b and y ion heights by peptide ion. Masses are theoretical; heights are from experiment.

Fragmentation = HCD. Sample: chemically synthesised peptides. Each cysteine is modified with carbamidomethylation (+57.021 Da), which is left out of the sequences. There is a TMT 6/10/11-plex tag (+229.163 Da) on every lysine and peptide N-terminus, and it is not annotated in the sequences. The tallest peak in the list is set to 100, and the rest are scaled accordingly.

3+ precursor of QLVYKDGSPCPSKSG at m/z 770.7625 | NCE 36
352.71 4 y5(2+)
358.23 51 b1
432.73 5 y6(2+)
471.31 40 b2
481.25 7 y7(2+)
520.33 8 y3
545.85 11 b5(2+)
570.38 37 b3
603.37 100 b6(2+)
607.36 7 y4
631.88 20 b7(2+)
675.40 44 b8(2+)
704.41 79 y5
789.42 10 y11(2+)
803.94 17 b10(2+)
864.44 9 y6
870.95 21 y12(2+)
920.49 13 y13(2+)
961.50 48 y7
977.03 16 y14(2+)
1105.55 41 y9
1205.73 8 b6
1220.58 9 y10
1349.78 7 b8

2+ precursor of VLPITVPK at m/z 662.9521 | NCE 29
329.24 42 b1
376.28 3 y1
442.32 100 b2
473.33 63 y2
498.84 6 y7(2+)
572.40 9 y3
652.46 10 b4
673.44 14 y4
753.51 10 b5
786.53 5 y5
852.58 23 b6
883.58 91 y6
996.67 27 y7

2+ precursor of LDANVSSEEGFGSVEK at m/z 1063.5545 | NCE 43
343.25 28 b1
376.28 46 y1
458.28 100 b2
505.32 23 y2
529.32 29 b3
604.39 10 y3
643.36 72 b4
691.42 8 y4
742.43 19 b5
748.44 12 y5
829.46 12 b6
895.51 4 y6
916.49 5 b7
952.53 8 y7
1045.54 5 b8
1081.57 2 y8
1174.58 4 b9
1231.60 4 b10
1297.65 2 y10
1384.68 2 y11

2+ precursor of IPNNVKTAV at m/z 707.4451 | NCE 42
343.25 100 b1
440.31 2 b2
536.32 1 y8(2+)
554.35 3 b3
562.86 4 b6(2+)
613.39 3 b7(2+)
647.43 23 y4
648.91 1 b8(2+)
668.39 7 b4
746.50 5 y5
767.46 3 b5
860.54 6 y6
974.58 4 y7
1071.64 33 y8

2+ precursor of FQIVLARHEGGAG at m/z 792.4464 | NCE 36
377.24 100 b1
505.30 53 b2
527.22 24 y6
529.34 18 b7(2+)
618.38 31 b3
662.39 21 b9(2+)
717.45 43 b4
754.93 40 b12(2+)
830.53 27 b5
867.44 17 y9
901.57 9 b6
966.51 24 y10
1057.67 9 b7
1079.60 28 y11
1207.65 27 y12

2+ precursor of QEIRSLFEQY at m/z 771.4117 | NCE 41
182.08 25 y1
310.14 9 y2
358.23 45 b1
422.25 16 b5(2+)
478.79 9 b6(2+)
487.27 100 b2
552.32 21 b7(2+)
600.36 47 b3
616.85 49 b8(2+)
680.87 22 b9(2+)
756.46 8 b4
843.49 7 b5
942.47 13 y7
1055.55 61 y8
1103.64 9 b7
1184.59 17 y9
1232.68 16 b8

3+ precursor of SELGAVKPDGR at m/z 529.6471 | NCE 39
175.12 7 y1
232.14 100 y2
317.20 5 b1
401.24 2 y5(2+)
444.22 8 y4
446.24 11 b2
450.78 1 y6(2+)
486.30 1 y7(2+)
514.81 3 y8(2+)
559.33 5 b3
571.35 7 y9(2+)
572.36 25 b7(2+)
616.35 8 b4
635.87 2 y10(2+)
678.40 44 b9(2+)
687.39 10 b5
706.91 6 b10(2+)
786.46 5 b6
801.48 1 y5
1028.60 2 y8

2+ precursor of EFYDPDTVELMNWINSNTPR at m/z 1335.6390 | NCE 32
175.12 2 y1
272.17 4 y2
359.21 16 b1
487.26 2 y4
506.28 13 b2
574.29 2 y5
669.34 12 b3
688.34 4 y6
784.37 100 b4
801.42 4 y7
987.50 3 y8
996.45 10 b6
1097.50 2 b7
1101.54 4 y9
1232.58 4 y10
1325.61 2 b9
1345.67 4 y11
1438.69 2 b10
1474.71 3 y12
1573.78 2 y13
1886.91 3 y16

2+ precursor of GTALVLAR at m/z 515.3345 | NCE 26
175.12 100 y1
287.19 6 b1
359.24 6 y3
388.24 5 b2
459.28 4 b3
572.36 43 b4
671.43 89 b5
743.48 6 y7
784.51 67 b6
855.55 80 b7

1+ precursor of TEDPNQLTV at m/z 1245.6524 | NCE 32
331.22 6 b1
460.26 12 b2
575.29 100 b3
671.37 4 y6
672.34 2 b4
786.38 10 b5
914.44 23 b6
1027.53 15 b7
1128.57 6 b8